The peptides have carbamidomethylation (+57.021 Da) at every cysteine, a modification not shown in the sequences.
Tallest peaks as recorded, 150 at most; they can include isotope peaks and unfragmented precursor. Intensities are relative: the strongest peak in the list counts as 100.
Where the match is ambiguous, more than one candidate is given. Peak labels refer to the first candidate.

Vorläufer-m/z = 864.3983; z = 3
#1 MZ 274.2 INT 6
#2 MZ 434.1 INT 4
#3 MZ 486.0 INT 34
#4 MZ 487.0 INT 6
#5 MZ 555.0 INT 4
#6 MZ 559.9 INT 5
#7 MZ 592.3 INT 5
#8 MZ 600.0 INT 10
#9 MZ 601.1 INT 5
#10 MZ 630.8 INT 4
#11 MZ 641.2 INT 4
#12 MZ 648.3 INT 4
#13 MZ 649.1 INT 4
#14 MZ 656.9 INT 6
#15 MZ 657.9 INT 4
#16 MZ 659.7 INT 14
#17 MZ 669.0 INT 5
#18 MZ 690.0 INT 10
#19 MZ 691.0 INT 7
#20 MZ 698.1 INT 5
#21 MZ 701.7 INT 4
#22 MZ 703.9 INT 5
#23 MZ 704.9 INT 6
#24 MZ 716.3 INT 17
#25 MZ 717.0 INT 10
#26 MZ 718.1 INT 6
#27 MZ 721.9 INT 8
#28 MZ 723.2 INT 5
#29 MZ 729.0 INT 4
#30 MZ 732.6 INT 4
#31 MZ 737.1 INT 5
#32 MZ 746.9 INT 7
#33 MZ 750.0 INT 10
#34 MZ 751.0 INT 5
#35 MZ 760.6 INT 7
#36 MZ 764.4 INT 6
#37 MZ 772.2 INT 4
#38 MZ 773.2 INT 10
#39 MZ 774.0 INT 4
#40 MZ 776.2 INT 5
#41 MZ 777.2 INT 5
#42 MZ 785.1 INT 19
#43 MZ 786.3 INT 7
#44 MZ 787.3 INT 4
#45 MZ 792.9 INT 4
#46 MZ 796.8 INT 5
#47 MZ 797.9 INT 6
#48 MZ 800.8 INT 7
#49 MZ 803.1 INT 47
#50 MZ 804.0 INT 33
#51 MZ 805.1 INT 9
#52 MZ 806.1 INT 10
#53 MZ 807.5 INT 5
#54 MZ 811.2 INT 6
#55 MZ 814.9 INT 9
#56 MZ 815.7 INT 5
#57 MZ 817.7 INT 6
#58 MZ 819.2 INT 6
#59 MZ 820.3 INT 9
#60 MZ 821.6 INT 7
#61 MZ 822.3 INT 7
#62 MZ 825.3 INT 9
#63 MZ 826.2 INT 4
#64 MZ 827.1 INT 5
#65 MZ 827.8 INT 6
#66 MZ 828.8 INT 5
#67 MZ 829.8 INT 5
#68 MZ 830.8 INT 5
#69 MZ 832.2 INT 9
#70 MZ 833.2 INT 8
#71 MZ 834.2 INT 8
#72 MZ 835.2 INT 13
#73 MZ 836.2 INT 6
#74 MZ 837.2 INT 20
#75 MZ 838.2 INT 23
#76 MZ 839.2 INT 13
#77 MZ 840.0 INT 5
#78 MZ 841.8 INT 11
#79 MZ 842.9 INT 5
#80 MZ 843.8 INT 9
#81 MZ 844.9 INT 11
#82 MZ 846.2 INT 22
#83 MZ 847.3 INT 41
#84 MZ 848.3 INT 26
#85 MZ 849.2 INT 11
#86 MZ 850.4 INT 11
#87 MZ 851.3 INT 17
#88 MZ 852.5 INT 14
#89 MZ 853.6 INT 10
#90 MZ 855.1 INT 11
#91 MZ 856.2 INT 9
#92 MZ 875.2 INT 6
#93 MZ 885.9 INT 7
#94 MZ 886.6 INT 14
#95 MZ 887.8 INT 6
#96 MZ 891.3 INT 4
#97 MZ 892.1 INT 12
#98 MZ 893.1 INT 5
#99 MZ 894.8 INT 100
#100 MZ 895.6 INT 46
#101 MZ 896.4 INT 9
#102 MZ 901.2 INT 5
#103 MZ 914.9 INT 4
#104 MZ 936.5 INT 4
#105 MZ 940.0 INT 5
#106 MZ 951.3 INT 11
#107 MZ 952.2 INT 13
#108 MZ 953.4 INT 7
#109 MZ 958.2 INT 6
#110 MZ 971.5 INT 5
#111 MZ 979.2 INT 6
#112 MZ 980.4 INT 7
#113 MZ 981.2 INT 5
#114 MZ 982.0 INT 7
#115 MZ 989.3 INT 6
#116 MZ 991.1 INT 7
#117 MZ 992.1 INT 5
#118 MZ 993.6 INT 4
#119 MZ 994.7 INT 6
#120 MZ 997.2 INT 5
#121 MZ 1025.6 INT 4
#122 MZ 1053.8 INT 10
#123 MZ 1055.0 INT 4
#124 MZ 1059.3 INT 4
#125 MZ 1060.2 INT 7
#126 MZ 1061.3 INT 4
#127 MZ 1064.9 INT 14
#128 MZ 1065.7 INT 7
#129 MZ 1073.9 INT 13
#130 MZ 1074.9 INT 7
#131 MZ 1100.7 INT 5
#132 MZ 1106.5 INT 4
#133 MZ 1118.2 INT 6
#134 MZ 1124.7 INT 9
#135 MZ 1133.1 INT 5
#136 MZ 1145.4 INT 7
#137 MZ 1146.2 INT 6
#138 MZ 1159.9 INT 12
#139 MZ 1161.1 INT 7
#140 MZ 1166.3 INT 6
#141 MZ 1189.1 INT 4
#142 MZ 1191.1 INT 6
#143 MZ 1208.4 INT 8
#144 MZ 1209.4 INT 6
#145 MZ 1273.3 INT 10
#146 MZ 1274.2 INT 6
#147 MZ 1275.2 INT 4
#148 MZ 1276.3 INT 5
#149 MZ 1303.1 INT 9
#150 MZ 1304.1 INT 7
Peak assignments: 274.2 -> y_2 | 486.0 -> y_4 | 659.7 -> y_11++ | 716.3 -> y_12++ | 773.2 -> y_13++ | 894.8 -> y_15++ | 951.3 -> y_16++ | 803.1 -> b_6 | 1053.8 -> b_17++ | 1159.9 -> b_19++ | 487.0 -> y_4 M+1
Leading candidate: YYDTFLPFLLEACNDENPDVR
Posterior probability: 99%
Calculated monoisotopic mass: 2590.1686 Da; Precursor error: +1.7 ppm; Intensity explained: 19%; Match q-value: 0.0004

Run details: The proteins underwent trypsin digestion. Fragmentation technique: CID. Fragments were measured at unit resolution, so match them within 0.5 m/z.